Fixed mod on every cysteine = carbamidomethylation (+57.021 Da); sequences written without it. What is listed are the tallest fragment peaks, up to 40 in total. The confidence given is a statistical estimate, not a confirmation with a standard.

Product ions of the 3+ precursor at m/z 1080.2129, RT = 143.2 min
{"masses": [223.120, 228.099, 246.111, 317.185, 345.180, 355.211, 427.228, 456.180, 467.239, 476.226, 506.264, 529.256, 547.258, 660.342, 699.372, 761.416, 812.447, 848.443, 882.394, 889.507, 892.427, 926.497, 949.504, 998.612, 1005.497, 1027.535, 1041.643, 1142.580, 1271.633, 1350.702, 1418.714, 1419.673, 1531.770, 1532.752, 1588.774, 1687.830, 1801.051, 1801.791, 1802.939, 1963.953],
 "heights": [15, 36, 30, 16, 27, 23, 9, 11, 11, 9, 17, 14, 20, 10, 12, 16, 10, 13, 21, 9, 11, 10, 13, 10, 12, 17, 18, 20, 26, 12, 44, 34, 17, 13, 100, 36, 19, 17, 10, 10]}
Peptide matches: {"SSAVMALQEASEAYLVGLFEDTNLCAIHAK": "99%"}
Mass error: +14.9 ppm
Bonds covered: 16 of 29
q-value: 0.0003
From protein: Histone H3.2 (H3C15, Q71DI3)
Position in protein: 87-116
Protein's organism: Homo sapiens
Order not fixed by the main ion series: Q8-L15, L18-F19, C25-I27, H28-K30
Explained peaks: 228.099 is b3-H2O, 246.111 is b3, 317.185 is a4, 345.180 is b4, 355.211 is y3, 476.226 is b5, 529.256 is b6-H2O, 547.258 is b6, 660.342 is b7, 699.372 is y6, 812.447 is y7, 926.497 is y8, 1027.535 is y9, 1142.580 is y10, 1271.633 is y11, 1531.770 is y13, 1532.752 is y28²⁺, 1588.774 is y14, 1687.830 is y15, 1802.939 is b18-H2O

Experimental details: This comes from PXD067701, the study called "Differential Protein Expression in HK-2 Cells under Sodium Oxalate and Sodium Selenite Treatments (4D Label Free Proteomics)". The sample was sourced from Homo sapiens. Sample details: strain: HK-2; material: cells; treatment: sodium oxalate. Protease used: trypsin. Fragmentation was carried out by HCD, with Q Exactive as the instrument.